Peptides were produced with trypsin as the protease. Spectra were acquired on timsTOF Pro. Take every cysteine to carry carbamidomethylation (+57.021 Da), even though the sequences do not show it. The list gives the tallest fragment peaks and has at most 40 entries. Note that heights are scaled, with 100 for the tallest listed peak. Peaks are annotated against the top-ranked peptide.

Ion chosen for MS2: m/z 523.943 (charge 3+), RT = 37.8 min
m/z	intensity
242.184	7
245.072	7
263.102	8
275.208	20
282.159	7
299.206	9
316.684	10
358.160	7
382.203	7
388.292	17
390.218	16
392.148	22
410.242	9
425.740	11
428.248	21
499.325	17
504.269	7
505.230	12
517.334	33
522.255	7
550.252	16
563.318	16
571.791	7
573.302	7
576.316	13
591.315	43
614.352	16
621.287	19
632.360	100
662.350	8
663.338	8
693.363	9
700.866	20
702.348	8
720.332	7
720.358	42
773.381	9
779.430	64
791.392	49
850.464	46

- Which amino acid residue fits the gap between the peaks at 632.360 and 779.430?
  The separation is 147.070, consistent with phenylalanine (F) at residue mass 147.068.

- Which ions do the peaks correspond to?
  242.184 is int. LK | 263.102 is int. FD | 275.208 is y2 | 299.206 is b3 | 316.684 is y5++ | 358.160 is int. DEL | 388.292 is y3 | 390.218 is y6++ | 392.148 is int. FDE | 410.242 is b4-H2O | 425.740 is y7++ | 428.248 is b4 | 499.325 is y4-H2O | 505.230 is int. FDEL | 517.334 is y4 | 550.252 is int. KEYE | 563.318 is a5 | 571.791 is y9++ | 573.302 is b5-H2O | 591.315 is b5 | 614.352 is y5-H2O | 632.360 is y5 | 702.348 is b6-H2O | 720.358 is b6 | 773.381 is b7-H2O | 779.430 is y6 | 791.392 is b7 | 850.464 is y7

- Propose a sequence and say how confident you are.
  GLKEYEAFDELKK
Estimated probability: 0.99